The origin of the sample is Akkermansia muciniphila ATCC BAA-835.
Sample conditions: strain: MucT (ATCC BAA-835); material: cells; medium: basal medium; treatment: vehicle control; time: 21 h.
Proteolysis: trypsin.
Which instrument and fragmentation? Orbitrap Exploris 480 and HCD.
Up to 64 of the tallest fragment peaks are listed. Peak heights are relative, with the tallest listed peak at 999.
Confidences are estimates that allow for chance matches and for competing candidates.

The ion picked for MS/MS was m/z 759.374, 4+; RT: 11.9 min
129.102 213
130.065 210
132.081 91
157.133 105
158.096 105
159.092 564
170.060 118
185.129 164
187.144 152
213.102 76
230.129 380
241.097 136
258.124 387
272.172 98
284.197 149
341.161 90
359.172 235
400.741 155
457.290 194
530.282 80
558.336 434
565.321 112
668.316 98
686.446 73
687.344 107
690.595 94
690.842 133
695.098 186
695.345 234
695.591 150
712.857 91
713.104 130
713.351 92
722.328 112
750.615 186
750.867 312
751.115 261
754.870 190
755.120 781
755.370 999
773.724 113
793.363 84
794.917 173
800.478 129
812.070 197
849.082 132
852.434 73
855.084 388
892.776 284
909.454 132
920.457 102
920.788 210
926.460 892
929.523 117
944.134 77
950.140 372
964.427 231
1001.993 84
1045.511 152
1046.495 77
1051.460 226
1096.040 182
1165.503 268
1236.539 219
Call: WATIEDKTSGQNDSKEDTVENKTGKPR
Assignment confidence: 99%
Modified residues: none; Elemental formula: C126H204N38O49; Theoretical neutral mass: 3033.4639 Da; Matched intensity: 66%; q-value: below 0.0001; Protein's organism: Akkermansia muciniphila; Measured neutral mass: 3033.467 Da; Residues the ladder does not order: G10-Q11, S14-D17, T18-V19, N21-K22, G24-K25, P26-R27
Peak annotations:
272.172,y2
457.290,y4
558.336,y5
800.478,y7
400.741,y7(2+)
929.523,y8
565.321,y10(2+)
794.917,y14(2+)
530.282,y14(3+)
852.434,y15(2+)
909.454,y16(2+)
1001.993,y18(2+)
1045.511,y19(2+)
1096.040,y20(2+)
773.724,y21(3+)
812.070,y22(3+)
855.084,y23(3+)
892.776,y24(3+)
926.460,y25(3+)
695.098,y25(4+)
950.140,y26(3+)
712.857,y26(4+)
258.124,b2
359.172,b3
341.161,b3-H2O
230.129,a2
754.870,p-H2O(4+)
755.120,p-NH3(4+)
159.092,imm. W
695.345,y25(4+) M+1
695.591,y25(4+) M+2
713.104,y26(4+) M+1
713.351,y26(4+) M+2
755.370,p-NH3(4+) M+1